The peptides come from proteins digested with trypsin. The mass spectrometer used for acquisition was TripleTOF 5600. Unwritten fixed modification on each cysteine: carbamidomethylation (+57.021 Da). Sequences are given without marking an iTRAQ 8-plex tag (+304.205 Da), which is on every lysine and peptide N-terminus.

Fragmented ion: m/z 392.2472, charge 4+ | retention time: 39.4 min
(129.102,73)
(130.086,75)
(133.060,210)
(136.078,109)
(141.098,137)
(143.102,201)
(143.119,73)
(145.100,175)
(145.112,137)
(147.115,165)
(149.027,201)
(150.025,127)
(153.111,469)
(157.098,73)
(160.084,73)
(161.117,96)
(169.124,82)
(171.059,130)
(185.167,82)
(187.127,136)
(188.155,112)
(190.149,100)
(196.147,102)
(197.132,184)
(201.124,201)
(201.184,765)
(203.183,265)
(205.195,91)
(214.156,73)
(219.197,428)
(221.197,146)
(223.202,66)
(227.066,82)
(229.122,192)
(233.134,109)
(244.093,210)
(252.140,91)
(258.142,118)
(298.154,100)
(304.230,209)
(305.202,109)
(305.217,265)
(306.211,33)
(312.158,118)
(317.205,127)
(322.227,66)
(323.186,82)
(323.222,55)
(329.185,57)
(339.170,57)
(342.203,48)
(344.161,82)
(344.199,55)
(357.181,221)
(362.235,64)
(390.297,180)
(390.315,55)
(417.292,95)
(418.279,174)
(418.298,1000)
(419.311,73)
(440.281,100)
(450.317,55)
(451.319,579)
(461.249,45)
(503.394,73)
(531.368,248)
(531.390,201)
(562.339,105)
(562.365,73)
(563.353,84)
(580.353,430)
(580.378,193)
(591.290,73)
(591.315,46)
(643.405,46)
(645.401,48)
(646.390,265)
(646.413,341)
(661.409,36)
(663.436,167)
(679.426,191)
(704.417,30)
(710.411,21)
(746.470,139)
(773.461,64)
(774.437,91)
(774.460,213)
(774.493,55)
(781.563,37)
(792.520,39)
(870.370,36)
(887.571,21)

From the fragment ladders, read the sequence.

The neutral mass is 1564.960 Da for the 4+ precursor at m/z 392.2472.

With water plus a proton (19.018) as the starting point, the y ladder from the C-terminus reads:
y1 451.319: +432.301 = K(+304.21)
y2 580.353: +129.034 = E
y3 679.426: +99.073 = V
y4 792.520: +113.094 = L/I
Difference between MH+ and the last y ion: 773.45 = a stretch that the mass alone does not identify

b series | from N-terminus | start H+ (1.007):
b1 418.298: +417.291 = L/I with the terminal +304.21
b2 531.390: +113.092 = L/I
b3 646.413: +115.023 = D
b4 774.460: +128.047 = Q

Peptide matched to the spectrum: LLDQIVEK, computed mass 1564.965 Da. Note that the steps do not separate L from I.

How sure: 99%
Labelled peaks:
342.203 int(IVE)
390.297 a1
418.298 b1
451.319 y1
503.394 a2
531.390 b2
562.339 y2-H2O
580.353 y2
646.413 b3
661.409 y3-H2O
679.426 y3
746.470 a4
774.460 b4
774.493 y4-H2O
792.520 y4